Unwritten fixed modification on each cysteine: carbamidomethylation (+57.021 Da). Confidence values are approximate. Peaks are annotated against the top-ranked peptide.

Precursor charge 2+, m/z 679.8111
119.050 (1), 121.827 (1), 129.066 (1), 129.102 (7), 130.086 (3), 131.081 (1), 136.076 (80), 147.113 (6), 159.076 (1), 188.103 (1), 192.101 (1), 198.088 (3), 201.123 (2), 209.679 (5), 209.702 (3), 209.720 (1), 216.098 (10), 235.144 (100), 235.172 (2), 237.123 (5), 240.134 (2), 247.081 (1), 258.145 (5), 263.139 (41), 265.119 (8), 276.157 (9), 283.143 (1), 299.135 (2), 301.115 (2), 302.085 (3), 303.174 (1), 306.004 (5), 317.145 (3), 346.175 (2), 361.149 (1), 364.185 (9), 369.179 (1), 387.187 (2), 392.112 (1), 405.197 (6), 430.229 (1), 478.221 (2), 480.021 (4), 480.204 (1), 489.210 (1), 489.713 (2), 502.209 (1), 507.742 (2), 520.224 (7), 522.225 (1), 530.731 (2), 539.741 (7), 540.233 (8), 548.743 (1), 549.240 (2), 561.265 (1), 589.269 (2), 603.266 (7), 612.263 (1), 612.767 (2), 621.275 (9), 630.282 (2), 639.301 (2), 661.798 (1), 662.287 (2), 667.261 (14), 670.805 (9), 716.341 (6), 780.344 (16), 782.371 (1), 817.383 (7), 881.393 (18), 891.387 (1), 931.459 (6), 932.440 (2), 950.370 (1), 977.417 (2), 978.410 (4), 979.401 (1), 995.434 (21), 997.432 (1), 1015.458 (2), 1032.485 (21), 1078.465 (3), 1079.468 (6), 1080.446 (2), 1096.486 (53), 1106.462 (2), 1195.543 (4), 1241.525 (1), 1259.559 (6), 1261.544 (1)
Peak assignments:
129.10  y1-H2O
130.09  y1-NH3
136.08  immonium Y
147.11  y1
188.10  internal-TN-CO
198.09  internal-TN-H2O
216.10  internal-TN
235.14  a2
237.12  internal-YT-CO
258.15  y2-H2O
263.14  b2
265.12  internal-YT
276.16  y2
299.14  internal-TNT-H2O
317.15  internal-TNT
346.18  b3-H2O
364.19  b3
387.19  y3-H2O
392.11  internal-M[+15.9949]DE
405.20  y3
430.23  internal-TNTL
489.21  y8-H2O++
489.71  y8-NH3++
502.21  y4-H2O
520.22  y4
539.74  y9-H2O++
540.23  y9-NH3++
548.74  y9++
561.27  b5-H2O
603.27  y5-CH4SO
621.28  y10-H2O++
630.28  y10++
667.26  y5
670.81  prec-H2O++
716.34  y6-CH4SO
780.34  y6
881.39  y7
977.42  y8-H2O
978.41  y8-NH3
995.43  y8
1032.49  y9-CH4SO
1078.47  y9-H2O
1079.47  y9-NH3
1096.49  y9
1195.54  y10-CH4SO
1241.53  y10-H2O
1259.56  y10
Suggested sequence: VYTNTLM[+15.9949]DEEK - 0.99
Modifications: oxidation on M7 | Elemental formula: C57H91N13O23S | Monoisotopic mass: 1357.6071 Da | Matched intensity: 86% | Bonds covered: 10 of 10 | Precursor neutral mass: 1357.608 Da

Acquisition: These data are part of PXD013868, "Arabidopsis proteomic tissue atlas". Source species: Arabidopsis thaliana. Tissues homogenized, trypsin digested; full proteome fractionated by hydrophilic strong anion exchange (24 fractions), phosphopeptides IMAC-enriched and basic RP fractionated; native SEC (Superose 6, 80 fractions); DDA on Q Exactive HF. Sample details: strain: Columbia-0; genotype: wild type. Digestion was done with trypsin. For these measurements the instrument was Q Exactive HF and fragmentation was done by HCD.